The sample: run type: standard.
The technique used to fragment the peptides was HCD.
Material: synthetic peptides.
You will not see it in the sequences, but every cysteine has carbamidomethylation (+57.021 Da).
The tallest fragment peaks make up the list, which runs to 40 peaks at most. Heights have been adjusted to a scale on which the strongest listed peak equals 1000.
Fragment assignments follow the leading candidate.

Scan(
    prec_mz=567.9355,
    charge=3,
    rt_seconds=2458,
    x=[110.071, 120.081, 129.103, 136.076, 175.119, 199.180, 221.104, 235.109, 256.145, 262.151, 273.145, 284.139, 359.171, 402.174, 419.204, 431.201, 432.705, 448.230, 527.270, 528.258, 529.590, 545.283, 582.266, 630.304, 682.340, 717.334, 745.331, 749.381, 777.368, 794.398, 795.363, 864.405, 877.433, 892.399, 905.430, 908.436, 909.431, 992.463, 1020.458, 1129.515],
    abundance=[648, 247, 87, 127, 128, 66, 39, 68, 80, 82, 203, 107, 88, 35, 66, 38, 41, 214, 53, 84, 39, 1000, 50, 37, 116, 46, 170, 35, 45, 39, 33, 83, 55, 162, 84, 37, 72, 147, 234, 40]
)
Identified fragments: y1 at 175.12; y2 at 262.15; y3 at 448.23; y4 at 545.28; y4^2 at 273.15; y5 at 682.34; y11^3 at 529.59; b3 at 419.20; b4 at 582.27; b5 at 745.33; b6 at 892.40; b7 at 1020.46; y3-17 at 431.20; y4-18 at 527.27; y4-17 at 528.26; b3-17 at 402.17; a2 at 235.11; a5 at 717.33; a6 at 864.41; a7 at 992.46; int. PW-28 at 256.15; int. PW at 284.14; int. FRYY at 630.30; imm(H) at 110.07; imm(F) at 120.08; imm(Y) at 136.08
ID: DFRYYFQHPWSR (confidence 99%)
Modifications: none
Chemical formula: C82H104N22O19
Precursor mass error: -0.1 ppm
Measured neutral mass: 1700.785 Da
Residues whose order the peaks leave open: F2-R3